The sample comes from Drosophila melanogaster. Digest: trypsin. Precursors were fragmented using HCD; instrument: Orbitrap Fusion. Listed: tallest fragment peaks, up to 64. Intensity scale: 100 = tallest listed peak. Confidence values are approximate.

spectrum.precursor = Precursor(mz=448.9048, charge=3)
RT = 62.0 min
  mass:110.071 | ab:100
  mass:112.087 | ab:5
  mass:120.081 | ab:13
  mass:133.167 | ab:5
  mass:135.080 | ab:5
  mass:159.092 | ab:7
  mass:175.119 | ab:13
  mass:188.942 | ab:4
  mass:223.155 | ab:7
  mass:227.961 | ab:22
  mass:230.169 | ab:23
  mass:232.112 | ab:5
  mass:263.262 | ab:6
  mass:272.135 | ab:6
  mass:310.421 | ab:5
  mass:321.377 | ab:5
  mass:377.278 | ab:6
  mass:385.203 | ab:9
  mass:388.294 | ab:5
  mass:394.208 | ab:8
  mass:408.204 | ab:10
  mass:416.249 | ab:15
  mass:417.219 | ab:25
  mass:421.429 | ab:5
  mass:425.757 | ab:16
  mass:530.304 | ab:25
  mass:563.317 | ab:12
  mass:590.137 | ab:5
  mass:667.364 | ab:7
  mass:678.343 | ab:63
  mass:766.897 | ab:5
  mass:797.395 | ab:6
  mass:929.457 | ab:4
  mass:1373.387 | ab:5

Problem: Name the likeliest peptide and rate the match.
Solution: (tmt)-WFDHLQNR
Conf.: high

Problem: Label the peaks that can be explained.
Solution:
- y1, 175.119
- y3, 417.219
- y4, 530.304
- y5, 667.364
- y7, 929.457
- b1, 416.249
- b2, 563.317
- b3, 678.343
- b4²⁺, 408.204
- y2-NH3, 272.135
- b4-H2O, 797.395
- H immonium, 110.071
- R-NH3 immonium, 112.087
- F immonium, 120.081
- W immonium, 159.092
- whole tag, 230.169

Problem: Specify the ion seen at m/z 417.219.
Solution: The ion y3 accounts for m/z 417.219: the last 3 residues (QNR), charge 1+.

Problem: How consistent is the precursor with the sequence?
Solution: The calculated value is m/z 448.9052, and the resulting error is -0.9 ppm.

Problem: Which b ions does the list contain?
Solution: b1, b2, b3 and b4.

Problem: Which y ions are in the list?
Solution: y1, y3, y4, y5 and y7.